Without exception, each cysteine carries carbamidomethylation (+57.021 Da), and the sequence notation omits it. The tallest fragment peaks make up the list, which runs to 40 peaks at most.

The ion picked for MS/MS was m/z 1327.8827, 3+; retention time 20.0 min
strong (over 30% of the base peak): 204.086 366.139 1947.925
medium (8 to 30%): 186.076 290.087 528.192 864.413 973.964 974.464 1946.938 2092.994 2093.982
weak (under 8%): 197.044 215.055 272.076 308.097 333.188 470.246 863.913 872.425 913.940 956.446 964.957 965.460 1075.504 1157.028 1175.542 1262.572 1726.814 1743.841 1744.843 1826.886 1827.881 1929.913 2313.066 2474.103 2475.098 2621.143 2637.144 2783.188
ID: unidentified
Observed mass: 3980.626 Da

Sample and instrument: Digestion: trypsin. MS/MS on Q Exactive, fragmentation by HCD.